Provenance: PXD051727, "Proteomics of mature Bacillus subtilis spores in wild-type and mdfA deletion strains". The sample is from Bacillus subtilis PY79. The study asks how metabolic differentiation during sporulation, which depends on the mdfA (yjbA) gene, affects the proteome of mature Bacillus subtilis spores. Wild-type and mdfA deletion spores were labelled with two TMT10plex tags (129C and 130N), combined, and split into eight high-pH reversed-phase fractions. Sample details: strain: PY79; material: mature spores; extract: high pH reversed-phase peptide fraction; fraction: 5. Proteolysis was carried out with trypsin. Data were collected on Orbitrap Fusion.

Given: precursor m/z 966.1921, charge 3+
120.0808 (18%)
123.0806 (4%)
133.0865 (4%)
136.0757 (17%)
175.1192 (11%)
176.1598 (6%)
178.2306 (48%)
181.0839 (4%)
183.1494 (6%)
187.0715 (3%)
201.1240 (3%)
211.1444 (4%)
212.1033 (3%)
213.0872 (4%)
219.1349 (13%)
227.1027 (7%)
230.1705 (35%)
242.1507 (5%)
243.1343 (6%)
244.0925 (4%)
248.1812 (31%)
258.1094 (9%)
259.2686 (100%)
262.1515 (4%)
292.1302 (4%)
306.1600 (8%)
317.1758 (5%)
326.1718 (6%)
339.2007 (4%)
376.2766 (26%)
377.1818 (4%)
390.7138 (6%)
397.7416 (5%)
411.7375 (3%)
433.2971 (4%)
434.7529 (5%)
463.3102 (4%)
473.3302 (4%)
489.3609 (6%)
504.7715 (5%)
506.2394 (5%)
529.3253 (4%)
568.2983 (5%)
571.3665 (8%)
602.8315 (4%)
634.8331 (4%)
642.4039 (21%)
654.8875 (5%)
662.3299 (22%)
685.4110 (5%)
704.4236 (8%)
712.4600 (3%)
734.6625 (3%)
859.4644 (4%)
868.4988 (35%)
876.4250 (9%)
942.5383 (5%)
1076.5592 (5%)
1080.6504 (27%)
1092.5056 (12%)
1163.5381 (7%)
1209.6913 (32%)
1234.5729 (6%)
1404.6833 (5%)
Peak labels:
175.1192: y1 +R
306.1600: y2 +M
506.2394: y4 +AE
662.3299: y6 +GV
876.4250: y8 +VD
1092.5056: y10 +SE
1163.5381: y11 +A
1234.5729: y12 +A
1404.6833: y14 +GI
571.3665: b3 +[TMT6plex]-VEI
642.4039: b4 +A
868.4988: b6 +PE
1080.6504: b8 +VI
1209.6913: b9 +E
242.1507: IAG internal
326.1718: PEV internal
568.2983: PEVIE internal
230.1705: whole tag
Candidate sequences:
1) [TMT6plex]-VEIAPEVIEVIAGIAASEVDGVAEMR - 99%
Molecular formula: C124[13C]4H215N30[15N]O42S
Bonds covered: 14 of 25
Organism: Bacillus subtilis
Neutral mass: 2895.554 Da